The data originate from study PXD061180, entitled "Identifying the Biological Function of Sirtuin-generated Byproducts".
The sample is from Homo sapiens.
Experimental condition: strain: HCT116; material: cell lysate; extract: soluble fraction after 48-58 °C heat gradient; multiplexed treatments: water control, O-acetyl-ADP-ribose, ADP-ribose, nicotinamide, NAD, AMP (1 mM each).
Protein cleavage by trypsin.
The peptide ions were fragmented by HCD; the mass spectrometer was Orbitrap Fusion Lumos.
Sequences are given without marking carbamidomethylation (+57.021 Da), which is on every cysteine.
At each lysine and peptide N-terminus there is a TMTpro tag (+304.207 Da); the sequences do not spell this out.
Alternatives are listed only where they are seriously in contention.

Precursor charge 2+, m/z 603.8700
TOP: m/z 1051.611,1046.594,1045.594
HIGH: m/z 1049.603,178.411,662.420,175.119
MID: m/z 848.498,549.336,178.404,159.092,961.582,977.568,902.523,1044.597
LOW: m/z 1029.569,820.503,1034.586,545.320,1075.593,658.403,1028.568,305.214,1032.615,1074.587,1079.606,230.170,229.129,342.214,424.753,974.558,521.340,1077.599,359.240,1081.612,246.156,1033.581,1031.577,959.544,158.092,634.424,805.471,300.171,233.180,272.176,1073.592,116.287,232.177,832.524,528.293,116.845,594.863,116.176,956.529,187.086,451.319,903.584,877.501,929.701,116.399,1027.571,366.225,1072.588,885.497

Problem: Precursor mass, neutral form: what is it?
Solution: Taking the proton mass 1.00728 off the m/z and then multiplying by 2 gives 1205.725 Da.

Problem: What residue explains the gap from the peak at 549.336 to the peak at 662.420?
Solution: The residue mass of leucine or isoleucine (L/I) is 113.084, which matches the gap of 113.084.

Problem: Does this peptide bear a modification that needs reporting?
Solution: No modification to report.

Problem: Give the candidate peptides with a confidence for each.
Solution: PFLWLAR 99%

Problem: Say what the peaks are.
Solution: y1-NH3 at 158.092, imm. W at 159.092, y1 at 175.119, y2-NH3 at 229.129, y2 at 246.156, whole tag at 305.214, y3-NH3 at 342.214, y3 at 359.240, a2 at 521.340, y4-NH3 at 528.293, y4 at 545.320, b2 at 549.336, p-H2O^2 at 594.863, a3 at 634.424, y5 at 658.403, b3 at 662.420, y6 at 805.471, a4 at 820.503, b4 at 848.498, b5 at 961.582, b6 at 1032.615

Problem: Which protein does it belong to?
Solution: GTP-binding nuclear protein Ran (RAN, P62826), residues 160 to 166.

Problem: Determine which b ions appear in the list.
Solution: b2, b3, b4, b5 and b6.

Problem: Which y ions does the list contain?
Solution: y1, y2, y3, y4, y5 and y6.

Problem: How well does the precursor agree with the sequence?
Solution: Taking 603.8696 as the calculated m/z, the error equals +0.7 ppm.